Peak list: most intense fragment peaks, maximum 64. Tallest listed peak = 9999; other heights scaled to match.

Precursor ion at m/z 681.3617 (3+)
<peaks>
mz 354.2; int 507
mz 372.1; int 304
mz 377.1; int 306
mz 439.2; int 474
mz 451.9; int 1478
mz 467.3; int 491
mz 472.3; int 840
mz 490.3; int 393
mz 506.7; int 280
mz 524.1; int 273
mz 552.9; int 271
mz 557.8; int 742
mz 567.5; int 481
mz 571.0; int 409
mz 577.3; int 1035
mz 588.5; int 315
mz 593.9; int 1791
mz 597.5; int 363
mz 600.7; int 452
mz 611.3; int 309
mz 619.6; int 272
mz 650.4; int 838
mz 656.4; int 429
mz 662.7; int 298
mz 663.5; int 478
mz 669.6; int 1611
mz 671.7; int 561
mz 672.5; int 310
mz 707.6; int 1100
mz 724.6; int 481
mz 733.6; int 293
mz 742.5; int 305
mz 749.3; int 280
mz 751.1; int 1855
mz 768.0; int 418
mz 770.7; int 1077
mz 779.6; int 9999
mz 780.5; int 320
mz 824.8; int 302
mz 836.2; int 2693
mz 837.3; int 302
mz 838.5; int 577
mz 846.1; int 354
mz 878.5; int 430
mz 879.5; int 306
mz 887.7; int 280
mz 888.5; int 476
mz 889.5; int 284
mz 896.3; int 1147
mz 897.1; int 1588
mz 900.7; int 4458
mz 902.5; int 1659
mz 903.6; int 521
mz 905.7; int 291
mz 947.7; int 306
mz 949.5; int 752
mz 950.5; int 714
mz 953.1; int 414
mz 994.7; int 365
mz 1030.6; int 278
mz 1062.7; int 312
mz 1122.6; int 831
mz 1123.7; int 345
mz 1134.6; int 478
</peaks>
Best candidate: EIEIGSNLRQPEVSIAMR
Probability: 99%
Elemental formula: C86H148N26O29S
Error: +0.3 ppm
Matched intensity: 63%
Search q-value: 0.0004
Residues whose order the peaks leave open: E1-I2, P11-V13, A16-R18
Fragment annotation:
377.1: y3
490.3: y4
577.3: y5
902.5: y8
451.9: y8^2
1030.6: y9
593.9: y10^2
650.4: y11^2
707.6: y12^2
751.1: y13^2
779.6: y14^2
836.2: y15^2
900.7: y16^2
372.1: b3
571.0: b10^2
467.3: b4-18
838.5: b8-18
1122.6: b10-18
472.3: y4-18 or y12^3
770.7: y14-18^2 or y14-17^2
903.6: y8+i
1123.7: b10-18+i

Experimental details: Metaproteomics of a methanogenic limonene-degrading enrichment culture containing Methanosaeta and the Omnitrophica (OP3) epibiont Candidatus Velamenicoccus archaeovorus, to study its predatory metabolism. Two replicate cultures were split by differential centrifugation into three cell fractions (10kS cells, 100S aggregates, 100S cells), each separated by SDS-PAGE into 10 gel slices. The sample: run type: fraction series; organism: Methanosaeta and Candidatus Velamenicoccus archaeovorus (enrichment culture); material: cells; medium: methanogenic medium with limonene as carbon source; fraction: gel slice 10. Digest: trypsin. The mass spectrometer used was LTQ Orbitrap Velos, with CID as the fragmentation method. Fragment tolerance: 0.5 m/z.